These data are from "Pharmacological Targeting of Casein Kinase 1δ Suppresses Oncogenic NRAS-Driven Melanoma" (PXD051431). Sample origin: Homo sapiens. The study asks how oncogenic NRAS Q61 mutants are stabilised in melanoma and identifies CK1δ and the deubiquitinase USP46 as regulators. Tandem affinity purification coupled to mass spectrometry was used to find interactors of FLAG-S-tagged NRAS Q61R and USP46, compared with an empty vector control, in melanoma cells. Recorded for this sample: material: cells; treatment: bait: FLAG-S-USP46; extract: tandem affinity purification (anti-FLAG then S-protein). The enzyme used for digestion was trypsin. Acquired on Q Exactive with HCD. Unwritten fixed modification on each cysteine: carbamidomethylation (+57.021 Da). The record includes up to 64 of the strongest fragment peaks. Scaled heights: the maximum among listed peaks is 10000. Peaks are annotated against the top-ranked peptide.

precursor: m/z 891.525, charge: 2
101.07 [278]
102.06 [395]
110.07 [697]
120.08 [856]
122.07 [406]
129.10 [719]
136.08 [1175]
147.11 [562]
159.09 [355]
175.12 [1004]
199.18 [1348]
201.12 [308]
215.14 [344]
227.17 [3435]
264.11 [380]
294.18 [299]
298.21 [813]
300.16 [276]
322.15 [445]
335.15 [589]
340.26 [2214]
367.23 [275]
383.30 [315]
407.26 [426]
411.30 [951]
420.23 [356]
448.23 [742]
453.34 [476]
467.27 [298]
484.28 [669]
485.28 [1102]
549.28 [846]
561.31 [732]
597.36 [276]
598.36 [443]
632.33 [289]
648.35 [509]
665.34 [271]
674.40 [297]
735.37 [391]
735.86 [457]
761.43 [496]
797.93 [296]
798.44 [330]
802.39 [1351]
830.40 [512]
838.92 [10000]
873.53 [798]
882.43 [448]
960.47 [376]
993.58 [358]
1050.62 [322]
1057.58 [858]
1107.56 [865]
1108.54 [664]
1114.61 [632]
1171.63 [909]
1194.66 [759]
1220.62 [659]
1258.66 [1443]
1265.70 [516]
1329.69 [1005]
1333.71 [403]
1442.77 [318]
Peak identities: 227.17 b2; 340.26 b3; 1258.66 y12; 199.18 a2; 485.28 y4-64; 1329.69 y13; 175.12 y1; 411.30 internal-IILA; 1171.63 y11; 1057.58 y9; 549.28 y4; 298.21 internal-ILA; 1194.66 y12-64; 1114.61 y10; 1265.70 y13-64; 648.35 y5; 761.43 y6; 453.34 b4; 322.15 y2; 993.58 y9-64; 1442.77 y14; 101.07 immonium Q; 665.34 y13^2
Proposed peptide: LIILASGGPQALVNIM[+15.9949]R - very strong
PTMs: oxidation on M16 | Molecular formula: C79H140N22O22S | Calculated mass: 1781.0233 Da | Matched intensity: 41%